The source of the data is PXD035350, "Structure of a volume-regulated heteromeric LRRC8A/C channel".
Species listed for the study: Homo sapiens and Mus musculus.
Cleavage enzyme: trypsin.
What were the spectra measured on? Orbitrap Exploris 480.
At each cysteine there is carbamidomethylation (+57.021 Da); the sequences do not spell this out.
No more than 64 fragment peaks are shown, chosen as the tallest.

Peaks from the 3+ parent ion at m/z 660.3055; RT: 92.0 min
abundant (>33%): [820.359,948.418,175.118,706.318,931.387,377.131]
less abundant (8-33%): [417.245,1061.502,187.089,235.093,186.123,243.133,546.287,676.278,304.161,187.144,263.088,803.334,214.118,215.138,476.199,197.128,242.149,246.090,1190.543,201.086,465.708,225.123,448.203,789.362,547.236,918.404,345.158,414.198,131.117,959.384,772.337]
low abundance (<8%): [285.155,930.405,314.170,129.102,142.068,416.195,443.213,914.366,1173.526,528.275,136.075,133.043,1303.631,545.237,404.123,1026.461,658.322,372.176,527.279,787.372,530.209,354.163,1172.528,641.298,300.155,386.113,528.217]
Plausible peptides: {"MMNVAELELQNCELER": "99%"}
Modified residues: only the fixed ones; Elemental formula: C80H135N23O29S3; Calculated mass: 1977.8958 Da; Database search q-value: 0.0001; Observed mass: 1977.895 Da; Order not shown by the fragments: none
Fragment matches: y6 = 820.359 | y7 = 948.418 | y1 = 175.118 | y5 = 706.318 | y7-NH3 = 931.387 | b3 = 377.131 | y3 = 417.245 | y8 = 1061.502 | a2 = 235.093 | internal NV-CO = 186.123 | internal EL = 243.133 | y4 = 546.287 | b6 = 676.278 | y2 = 304.161 | b2 = 263.088 | y6-NH3 = 803.334 | internal NV = 214.118 | internal EL-CO = 215.138 | b4 = 476.199 | internal LQ = 242.149 | internal MN = 246.090 | y9 = 1190.543 | internal AE = 201.086 | y7-H2O++ = 465.708 | internal EL-H2O = 225.123 | a4 = 448.203 | b7 = 789.362 | b5 = 547.236 | b8 = 918.404 | internal MNV = 345.158 | internal NVAE = 414.198 | b7-NH3 = 772.337 | internal NVA = 285.155 | y7-H2O = 930.405 | internal AEL = 314.170 | internal MNVA = 416.195 | internal AELE = 443.213 | y9-NH3 = 1173.526 | y4-H2O = 528.275 | C(cam) immonium = 133.043 | y10 = 1303.631 | internal NCE = 404.123 | internal ELE = 372.176 | b5-NH3 = 530.209 | internal ELE-H2O = 354.163 | y9-H2O = 1172.528 | internal VAE = 300.155 | internal NCE-H2O = 386.113